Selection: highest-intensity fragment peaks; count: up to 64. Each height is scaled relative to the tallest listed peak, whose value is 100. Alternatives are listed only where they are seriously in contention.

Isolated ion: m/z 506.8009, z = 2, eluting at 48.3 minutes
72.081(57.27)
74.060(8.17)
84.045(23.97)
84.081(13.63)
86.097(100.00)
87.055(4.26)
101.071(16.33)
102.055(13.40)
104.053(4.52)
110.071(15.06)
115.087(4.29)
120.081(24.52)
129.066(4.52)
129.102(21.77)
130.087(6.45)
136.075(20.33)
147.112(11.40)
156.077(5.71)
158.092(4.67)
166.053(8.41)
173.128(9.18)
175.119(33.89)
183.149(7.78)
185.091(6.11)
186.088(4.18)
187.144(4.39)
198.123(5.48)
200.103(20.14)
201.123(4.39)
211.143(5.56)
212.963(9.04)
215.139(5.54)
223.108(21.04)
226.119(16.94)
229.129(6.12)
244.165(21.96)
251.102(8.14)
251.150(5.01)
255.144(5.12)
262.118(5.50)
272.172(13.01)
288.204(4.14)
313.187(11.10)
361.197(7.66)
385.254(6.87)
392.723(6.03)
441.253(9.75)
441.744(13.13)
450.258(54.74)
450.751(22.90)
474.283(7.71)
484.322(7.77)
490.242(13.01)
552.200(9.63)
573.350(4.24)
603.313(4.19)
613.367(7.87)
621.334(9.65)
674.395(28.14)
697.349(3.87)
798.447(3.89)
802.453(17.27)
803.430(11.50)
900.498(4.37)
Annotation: y1 +R (175.119), y2 +W (361.197), y3 +L (474.283), y4 +V (573.350), y5 +T (674.395), y6 +Q (802.453), y7 2+ +P (450.258), b2 +IP (211.143), y1-NH3 (158.092), y6-H2O 2+ (392.723), y7-H2O 2+ (441.253), y7-NH3 2+ (441.744), a2 (183.149), internal TV-CO (173.128), internal PQ-CO (198.123), internal TV (201.123), internal PQ (226.119), imm V (72.081), imm T (74.060), imm Q-NH3 (84.045), imm L/I (86.097), imm Q (101.071)
Match: IPQTVLWR (confidence 99%)
PTMs: none
Calculated mass: 1011.5866 Da
Order taken from the database: none
Likely co-fragmented peptide: HLQELVGQEVLPR (3+), giving b2 (251.150), y2 (272.172), y3 (385.254), y4 (484.322), y5 (613.367), b5 (621.334), y7 (798.447)

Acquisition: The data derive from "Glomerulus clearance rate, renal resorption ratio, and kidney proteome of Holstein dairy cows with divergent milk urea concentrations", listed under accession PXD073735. Origin (species): Bos taurus. Conditions of this sample: strain: German Holstein; material: kidney cortex and medulla; medium: total mixed ration, 15% crude protein. Proteins were proteolysed with trypsin. The data come from Q Exactive HF.